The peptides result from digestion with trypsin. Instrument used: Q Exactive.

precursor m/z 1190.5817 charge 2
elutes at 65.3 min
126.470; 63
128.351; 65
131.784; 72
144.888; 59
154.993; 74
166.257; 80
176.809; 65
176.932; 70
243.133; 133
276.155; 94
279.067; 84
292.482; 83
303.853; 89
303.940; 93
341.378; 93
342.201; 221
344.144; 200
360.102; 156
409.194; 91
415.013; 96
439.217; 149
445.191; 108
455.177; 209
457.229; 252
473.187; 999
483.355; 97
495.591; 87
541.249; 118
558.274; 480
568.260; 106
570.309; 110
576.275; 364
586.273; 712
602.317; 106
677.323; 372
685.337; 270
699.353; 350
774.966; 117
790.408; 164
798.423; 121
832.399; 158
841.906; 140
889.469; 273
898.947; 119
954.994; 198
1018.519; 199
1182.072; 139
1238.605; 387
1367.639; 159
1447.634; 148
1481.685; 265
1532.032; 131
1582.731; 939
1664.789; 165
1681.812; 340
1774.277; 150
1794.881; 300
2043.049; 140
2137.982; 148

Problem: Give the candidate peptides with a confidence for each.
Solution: IEDDILVTNEGYEVLTHYEK (99%)

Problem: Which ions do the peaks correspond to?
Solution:
  276.155 y2
  439.217 y3
  576.275 y4
  677.323 y5
  790.408 y6
  889.469 y7
  1018.519 y8
  1238.605 y10
  1367.639 y11
  1481.685 y12
  1582.731 y13
  1681.812 y14
  1794.881 y15
  243.133 b2
  473.187 b4
  586.273 b5
  699.353 b6
  798.423 b7
  1664.789 y14-NH3
  832.399 y14-H2O^2
  455.177 b4-H2O
  568.260 b5-H2O
  445.191 a4
  558.274 a5
  1182.072 p-NH3^2
  342.201 int(DIL)
  344.144 int(DDI)
  360.102 int(EDD)
  457.229 int(DDIL)

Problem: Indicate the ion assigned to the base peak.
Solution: Peak m/z 473.187 -> b4: the first 4 residues (IEDD), charge 1+.

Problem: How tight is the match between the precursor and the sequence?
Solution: By calculation the m/z is 1190.5814, which means an error of +0.3 ppm.

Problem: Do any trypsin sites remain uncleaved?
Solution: No, none.

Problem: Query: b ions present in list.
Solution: b2, b4, b5, b6 and b7.